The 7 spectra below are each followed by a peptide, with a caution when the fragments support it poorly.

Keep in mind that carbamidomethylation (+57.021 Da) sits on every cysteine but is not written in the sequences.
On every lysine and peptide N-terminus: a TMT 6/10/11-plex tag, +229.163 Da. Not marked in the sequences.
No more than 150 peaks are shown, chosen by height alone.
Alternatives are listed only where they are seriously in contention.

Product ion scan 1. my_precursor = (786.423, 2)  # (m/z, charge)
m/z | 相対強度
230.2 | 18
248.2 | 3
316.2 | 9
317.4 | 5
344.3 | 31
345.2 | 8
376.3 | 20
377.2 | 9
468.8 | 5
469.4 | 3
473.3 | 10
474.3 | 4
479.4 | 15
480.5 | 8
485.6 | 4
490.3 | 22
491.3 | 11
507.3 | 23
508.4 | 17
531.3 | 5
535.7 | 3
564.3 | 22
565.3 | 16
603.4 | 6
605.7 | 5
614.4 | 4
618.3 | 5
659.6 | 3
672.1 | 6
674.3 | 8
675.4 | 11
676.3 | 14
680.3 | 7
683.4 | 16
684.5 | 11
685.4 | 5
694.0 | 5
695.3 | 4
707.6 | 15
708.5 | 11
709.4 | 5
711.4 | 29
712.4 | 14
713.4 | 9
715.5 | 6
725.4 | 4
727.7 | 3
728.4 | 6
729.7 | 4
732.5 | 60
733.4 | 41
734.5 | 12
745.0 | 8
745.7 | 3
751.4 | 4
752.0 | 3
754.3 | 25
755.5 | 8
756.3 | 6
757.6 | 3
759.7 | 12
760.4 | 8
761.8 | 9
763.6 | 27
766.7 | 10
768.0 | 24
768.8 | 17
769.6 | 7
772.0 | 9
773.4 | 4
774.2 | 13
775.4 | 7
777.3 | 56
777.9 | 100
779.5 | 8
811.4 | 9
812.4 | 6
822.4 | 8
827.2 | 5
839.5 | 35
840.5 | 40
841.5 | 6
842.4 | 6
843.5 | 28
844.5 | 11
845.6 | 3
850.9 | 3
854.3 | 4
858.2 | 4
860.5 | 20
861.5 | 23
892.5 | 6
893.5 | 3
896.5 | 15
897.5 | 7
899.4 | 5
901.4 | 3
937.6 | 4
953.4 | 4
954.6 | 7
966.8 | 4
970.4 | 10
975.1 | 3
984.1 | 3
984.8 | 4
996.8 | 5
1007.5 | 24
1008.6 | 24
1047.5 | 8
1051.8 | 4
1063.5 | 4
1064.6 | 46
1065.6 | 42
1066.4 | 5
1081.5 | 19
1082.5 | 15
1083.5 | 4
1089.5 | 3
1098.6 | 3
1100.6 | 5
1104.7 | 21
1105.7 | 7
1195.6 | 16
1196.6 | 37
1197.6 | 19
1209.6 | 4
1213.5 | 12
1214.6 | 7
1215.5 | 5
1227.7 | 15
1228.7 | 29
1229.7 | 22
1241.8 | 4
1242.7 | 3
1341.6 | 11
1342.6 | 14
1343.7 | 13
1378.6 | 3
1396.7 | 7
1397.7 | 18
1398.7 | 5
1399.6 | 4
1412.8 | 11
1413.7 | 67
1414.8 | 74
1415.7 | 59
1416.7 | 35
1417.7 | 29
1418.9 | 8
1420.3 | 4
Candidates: none found

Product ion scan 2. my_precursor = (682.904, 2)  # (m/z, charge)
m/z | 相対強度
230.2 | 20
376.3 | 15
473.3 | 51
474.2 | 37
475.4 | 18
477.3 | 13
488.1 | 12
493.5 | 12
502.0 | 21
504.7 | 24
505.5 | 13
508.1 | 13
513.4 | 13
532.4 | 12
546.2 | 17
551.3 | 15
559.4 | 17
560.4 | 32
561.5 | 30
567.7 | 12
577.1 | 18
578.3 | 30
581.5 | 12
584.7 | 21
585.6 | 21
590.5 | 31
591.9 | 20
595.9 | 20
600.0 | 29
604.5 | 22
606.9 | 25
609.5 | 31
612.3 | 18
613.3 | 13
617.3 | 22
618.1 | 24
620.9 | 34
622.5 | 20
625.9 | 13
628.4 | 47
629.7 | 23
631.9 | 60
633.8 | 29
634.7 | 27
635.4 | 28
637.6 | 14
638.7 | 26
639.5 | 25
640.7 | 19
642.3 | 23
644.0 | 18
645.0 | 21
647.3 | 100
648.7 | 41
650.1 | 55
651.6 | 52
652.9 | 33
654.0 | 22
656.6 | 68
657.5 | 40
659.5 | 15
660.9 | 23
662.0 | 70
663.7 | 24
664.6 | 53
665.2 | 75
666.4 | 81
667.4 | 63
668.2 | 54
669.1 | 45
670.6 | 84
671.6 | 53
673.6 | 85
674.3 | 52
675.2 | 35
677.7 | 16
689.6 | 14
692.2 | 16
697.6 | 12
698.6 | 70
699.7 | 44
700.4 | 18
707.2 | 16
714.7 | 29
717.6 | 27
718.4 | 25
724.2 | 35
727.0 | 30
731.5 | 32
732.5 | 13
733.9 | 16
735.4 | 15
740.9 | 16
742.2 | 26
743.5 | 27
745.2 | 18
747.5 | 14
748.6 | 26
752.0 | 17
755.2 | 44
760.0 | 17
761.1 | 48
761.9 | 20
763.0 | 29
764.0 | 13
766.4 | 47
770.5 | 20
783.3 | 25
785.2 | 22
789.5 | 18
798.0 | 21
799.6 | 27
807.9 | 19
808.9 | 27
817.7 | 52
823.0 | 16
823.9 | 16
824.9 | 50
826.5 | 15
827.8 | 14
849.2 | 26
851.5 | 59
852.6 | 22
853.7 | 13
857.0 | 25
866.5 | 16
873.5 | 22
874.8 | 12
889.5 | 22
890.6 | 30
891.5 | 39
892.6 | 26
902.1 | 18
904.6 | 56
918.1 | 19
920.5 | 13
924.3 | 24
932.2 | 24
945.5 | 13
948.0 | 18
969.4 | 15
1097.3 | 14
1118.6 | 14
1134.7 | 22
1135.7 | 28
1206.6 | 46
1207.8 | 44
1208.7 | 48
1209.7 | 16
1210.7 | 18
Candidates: unknown

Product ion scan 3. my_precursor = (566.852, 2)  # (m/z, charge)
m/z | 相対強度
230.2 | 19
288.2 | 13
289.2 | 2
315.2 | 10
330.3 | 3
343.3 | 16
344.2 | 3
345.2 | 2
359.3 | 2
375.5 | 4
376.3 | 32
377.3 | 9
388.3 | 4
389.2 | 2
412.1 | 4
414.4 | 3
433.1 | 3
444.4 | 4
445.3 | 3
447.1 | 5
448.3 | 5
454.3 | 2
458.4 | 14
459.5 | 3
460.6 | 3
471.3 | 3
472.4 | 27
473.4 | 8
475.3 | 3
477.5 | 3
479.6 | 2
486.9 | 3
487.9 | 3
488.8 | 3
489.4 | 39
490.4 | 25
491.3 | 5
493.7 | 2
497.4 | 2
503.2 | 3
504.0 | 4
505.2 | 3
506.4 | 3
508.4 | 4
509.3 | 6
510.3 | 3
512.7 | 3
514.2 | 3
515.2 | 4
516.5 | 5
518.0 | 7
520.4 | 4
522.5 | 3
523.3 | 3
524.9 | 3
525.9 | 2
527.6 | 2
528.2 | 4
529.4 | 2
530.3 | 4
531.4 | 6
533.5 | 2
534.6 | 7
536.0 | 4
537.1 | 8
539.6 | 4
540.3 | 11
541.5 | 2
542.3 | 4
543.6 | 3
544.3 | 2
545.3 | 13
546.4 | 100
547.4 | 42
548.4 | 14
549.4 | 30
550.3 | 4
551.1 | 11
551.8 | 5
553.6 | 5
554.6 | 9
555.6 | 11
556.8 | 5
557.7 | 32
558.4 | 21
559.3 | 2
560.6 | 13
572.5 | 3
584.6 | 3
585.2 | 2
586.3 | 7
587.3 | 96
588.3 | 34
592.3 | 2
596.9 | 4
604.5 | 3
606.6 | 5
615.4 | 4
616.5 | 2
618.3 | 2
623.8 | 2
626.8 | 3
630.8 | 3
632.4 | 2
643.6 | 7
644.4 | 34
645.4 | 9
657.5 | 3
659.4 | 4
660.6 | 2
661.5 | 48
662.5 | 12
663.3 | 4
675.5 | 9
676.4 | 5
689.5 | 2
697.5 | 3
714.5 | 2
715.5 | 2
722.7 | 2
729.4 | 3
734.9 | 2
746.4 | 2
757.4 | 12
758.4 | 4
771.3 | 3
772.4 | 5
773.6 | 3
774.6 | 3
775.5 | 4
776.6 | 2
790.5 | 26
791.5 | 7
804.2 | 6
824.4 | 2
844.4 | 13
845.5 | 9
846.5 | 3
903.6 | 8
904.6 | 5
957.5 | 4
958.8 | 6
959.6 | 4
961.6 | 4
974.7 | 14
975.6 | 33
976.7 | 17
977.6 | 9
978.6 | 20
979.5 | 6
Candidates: no reliable match

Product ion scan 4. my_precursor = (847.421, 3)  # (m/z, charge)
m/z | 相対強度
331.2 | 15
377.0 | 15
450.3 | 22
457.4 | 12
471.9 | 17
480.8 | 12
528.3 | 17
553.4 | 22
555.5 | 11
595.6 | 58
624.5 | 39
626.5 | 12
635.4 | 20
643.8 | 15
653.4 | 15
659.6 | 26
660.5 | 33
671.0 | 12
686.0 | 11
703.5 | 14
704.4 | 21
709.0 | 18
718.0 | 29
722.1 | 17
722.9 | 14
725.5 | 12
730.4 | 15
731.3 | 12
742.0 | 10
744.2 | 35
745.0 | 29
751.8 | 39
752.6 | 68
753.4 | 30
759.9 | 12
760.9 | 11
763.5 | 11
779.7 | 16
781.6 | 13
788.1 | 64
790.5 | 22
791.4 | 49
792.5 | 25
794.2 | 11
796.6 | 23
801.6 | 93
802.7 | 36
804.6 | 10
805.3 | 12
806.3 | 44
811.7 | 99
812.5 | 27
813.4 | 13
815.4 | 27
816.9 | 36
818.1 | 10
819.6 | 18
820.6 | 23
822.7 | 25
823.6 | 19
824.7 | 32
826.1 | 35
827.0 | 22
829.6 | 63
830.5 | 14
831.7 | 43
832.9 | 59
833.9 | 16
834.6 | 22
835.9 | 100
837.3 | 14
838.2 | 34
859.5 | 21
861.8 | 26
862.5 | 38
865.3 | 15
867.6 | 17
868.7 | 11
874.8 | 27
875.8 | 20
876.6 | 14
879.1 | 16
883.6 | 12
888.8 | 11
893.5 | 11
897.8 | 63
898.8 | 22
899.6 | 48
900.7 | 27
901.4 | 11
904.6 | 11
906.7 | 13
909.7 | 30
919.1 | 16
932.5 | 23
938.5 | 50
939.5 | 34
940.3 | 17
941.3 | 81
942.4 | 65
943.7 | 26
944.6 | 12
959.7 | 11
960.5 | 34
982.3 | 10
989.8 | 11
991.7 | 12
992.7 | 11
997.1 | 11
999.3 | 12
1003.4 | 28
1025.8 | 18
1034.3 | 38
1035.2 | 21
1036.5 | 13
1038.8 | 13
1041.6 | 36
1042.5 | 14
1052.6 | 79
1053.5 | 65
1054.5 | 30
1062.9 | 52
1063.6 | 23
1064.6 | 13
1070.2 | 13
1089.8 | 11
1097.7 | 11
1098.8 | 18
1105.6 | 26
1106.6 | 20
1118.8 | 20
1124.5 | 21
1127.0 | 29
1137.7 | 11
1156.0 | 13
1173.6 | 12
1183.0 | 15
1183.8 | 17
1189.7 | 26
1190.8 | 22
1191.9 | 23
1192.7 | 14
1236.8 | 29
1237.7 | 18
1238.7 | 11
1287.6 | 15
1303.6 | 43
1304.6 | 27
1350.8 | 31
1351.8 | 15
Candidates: unknown

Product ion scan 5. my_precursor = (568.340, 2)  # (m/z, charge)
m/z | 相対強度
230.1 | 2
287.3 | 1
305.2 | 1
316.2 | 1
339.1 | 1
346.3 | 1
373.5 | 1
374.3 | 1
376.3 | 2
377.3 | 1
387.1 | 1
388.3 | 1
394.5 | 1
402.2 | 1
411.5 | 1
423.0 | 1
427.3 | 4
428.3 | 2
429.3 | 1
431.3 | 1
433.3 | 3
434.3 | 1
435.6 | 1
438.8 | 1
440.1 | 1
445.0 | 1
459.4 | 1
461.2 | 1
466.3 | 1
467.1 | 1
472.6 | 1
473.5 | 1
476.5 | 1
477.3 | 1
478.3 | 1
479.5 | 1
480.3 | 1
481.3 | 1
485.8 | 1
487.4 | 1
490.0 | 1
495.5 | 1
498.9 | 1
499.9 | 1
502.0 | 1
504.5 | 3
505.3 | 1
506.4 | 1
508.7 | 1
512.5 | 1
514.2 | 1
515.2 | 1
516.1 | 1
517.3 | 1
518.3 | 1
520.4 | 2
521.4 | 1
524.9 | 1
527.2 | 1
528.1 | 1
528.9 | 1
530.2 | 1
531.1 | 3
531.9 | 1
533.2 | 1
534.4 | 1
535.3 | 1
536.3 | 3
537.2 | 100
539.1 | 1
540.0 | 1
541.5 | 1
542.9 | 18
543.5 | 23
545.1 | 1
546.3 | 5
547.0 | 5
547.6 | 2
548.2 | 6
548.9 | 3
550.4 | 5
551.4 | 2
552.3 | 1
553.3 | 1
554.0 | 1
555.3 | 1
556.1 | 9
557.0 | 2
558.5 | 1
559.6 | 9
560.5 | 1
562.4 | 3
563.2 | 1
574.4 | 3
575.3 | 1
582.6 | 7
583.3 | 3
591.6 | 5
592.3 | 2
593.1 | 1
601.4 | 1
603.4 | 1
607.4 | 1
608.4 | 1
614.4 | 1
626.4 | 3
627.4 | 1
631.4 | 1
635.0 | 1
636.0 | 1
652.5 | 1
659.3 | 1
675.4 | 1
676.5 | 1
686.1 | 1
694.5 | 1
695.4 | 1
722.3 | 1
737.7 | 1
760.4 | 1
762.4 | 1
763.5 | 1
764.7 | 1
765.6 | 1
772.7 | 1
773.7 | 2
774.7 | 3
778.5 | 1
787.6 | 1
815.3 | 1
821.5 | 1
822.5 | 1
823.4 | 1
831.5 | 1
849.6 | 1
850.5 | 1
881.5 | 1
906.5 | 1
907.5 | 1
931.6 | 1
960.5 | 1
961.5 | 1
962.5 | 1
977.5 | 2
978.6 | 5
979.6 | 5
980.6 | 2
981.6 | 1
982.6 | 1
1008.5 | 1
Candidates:
1. GSSTPTK	35%
2. anything else	65%
Assignments:
* 376.3 = y1
* 377.3 = y1 isotope
* 433.3 = a3
* 556.1 = y3-H2O
* 557.0 = y3-H2O isotope
* 559.6 = parent-H2O++
* 562.4 = b4
* 563.2 = b4 isotope
* 574.4 = y3
* 575.3 = y3 isotope

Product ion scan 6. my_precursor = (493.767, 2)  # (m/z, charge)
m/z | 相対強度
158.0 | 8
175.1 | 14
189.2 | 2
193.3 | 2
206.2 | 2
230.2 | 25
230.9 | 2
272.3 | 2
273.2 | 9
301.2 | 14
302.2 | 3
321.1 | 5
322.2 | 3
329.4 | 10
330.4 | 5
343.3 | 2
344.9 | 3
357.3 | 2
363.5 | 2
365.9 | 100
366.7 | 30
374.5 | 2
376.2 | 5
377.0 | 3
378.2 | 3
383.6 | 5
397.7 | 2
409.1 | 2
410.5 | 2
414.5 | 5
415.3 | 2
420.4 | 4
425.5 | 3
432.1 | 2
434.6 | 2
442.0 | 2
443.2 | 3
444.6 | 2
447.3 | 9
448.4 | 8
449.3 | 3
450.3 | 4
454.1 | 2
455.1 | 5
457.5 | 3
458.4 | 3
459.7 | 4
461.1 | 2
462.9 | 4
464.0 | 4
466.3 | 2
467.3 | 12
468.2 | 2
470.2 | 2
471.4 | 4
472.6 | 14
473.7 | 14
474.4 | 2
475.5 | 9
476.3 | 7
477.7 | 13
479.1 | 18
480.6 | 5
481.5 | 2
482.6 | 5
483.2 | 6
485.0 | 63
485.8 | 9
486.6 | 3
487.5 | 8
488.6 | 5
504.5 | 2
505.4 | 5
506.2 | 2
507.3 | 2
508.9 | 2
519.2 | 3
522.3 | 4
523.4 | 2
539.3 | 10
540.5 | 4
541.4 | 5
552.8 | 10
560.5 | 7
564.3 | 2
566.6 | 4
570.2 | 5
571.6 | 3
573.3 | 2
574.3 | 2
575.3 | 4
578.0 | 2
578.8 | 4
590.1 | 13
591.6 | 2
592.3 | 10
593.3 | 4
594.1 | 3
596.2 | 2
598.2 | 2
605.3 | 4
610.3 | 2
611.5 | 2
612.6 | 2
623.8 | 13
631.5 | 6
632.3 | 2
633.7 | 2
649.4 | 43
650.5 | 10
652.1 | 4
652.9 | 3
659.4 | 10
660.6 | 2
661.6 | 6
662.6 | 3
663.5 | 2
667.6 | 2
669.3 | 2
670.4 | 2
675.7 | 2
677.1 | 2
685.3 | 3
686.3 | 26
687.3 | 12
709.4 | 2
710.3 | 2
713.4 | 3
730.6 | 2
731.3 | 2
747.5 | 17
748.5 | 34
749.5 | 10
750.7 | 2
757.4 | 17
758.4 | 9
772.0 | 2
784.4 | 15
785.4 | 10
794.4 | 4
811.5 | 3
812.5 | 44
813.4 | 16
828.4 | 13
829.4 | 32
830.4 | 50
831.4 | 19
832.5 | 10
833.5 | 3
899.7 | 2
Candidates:
1. AFGSGYR	80%
2. anything else	20%
Assignments:
* 175.1 = y1
* 273.2 = a1
* 301.2 = b1
* 378.2 = y3-NH3
* 420.4 = a2
* 485.0 = parent-H2O++
* 505.4 = b3
* 506.2 = b3 isotope
* 539.3 = y5
* 592.3 = b4
* 593.3 = b4 isotope
* 649.4 = b5
* 650.5 = b5 isotope
* 686.3 = y6
* 687.3 = y6 isotope
* 784.4 = a6
* 794.4 = b6-H2O
* 812.5 = b6
* 813.4 = b6 isotope

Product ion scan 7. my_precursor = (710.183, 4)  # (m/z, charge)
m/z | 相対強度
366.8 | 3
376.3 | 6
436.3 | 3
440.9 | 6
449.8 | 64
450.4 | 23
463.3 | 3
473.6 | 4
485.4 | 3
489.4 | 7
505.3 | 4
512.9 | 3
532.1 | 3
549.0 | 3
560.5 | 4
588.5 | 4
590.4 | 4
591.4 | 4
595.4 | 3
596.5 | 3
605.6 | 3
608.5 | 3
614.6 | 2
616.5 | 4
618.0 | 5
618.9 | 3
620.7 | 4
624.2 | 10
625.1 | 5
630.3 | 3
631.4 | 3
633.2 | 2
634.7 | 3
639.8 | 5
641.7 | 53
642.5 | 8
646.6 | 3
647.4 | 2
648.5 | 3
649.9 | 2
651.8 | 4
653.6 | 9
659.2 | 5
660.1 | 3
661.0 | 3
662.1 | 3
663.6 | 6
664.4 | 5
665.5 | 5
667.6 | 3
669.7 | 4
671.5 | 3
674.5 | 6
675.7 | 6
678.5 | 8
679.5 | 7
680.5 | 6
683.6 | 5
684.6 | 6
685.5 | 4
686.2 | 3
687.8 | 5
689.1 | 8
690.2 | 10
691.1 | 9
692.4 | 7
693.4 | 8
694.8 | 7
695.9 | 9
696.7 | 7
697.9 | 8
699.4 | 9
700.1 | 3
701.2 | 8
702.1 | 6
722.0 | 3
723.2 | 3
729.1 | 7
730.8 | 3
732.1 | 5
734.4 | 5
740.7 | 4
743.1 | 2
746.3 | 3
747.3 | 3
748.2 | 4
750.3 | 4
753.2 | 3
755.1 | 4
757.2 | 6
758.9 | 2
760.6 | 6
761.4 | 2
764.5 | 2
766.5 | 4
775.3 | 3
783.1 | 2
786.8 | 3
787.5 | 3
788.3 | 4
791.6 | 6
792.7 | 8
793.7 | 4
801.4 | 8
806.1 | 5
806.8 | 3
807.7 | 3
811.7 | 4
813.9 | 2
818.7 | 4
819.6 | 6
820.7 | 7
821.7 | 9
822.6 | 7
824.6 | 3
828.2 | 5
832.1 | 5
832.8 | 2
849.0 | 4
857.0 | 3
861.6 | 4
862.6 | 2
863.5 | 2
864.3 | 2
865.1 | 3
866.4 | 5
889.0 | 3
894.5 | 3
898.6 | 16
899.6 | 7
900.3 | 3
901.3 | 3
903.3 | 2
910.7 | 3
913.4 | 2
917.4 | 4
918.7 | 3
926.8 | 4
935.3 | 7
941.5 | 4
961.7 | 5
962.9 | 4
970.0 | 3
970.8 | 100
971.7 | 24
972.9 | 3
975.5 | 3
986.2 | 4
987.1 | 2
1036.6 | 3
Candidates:
1. QLVKPEQLPIYTAPPLQSK	55%
2. anything else	45%
Assignments:
* 376.3 = y1
* 449.8 = y6++
* 463.3 = y2
* 641.7 = b7++
* 697.9 = b8++
* 898.6 = y6
* 899.6 = y6 isotope
* 970.8 = b13++

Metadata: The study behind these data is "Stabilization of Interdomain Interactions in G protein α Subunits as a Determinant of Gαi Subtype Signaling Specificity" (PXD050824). Material from Homo sapiens was analysed. Proteolysis: trypsin. Setup: Orbitrap Fusion, CID. The fragment scans are low resolution (about ±0.5 m/z).